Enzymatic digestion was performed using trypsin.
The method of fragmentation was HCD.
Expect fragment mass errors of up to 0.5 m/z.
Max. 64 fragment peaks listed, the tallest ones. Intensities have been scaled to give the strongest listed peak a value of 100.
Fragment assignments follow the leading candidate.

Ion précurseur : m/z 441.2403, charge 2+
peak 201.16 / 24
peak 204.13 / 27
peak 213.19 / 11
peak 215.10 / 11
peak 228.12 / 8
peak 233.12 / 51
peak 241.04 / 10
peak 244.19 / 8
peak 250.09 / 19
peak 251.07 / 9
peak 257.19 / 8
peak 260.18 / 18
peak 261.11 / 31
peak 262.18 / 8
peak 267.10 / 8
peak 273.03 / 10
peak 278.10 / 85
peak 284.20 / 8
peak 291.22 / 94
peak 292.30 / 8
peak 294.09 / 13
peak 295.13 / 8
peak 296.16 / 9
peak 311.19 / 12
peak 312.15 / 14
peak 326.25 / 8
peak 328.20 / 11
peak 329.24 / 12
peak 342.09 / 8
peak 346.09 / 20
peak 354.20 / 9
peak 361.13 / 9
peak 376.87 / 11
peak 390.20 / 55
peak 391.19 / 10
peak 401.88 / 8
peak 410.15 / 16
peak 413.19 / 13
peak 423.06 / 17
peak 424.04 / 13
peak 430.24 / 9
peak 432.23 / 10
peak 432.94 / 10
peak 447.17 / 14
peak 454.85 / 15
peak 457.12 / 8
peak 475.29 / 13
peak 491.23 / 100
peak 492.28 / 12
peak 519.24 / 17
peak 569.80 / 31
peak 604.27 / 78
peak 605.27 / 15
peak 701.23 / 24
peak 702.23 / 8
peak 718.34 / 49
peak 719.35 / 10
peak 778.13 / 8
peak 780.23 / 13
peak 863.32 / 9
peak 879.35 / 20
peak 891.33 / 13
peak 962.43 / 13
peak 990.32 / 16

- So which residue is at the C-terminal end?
  It is lysine (K).

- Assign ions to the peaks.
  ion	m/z
y2+	204.13
y3+	291.22
y4+	390.20
y5+	491.23
y6+	604.27
y7+	718.34
b2+	278.10
b3+	391.19
b2-NH3+	261.11
a2+	250.09
p-H2O++	432.23
y6+ iso1	605.27
y7+ iso1	719.35

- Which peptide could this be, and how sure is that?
  YNITVSGK
How sure: high, 99%

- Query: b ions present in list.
  b2 and b3.

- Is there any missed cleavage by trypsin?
  Zero.

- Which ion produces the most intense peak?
  At m/z 491.23: y5+, corresponding to the last 5 residues (TVSGK), charge 1+.

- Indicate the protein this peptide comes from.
  Uncharacterized protein YlqB (ylqB, O31737), residues 61 to 68.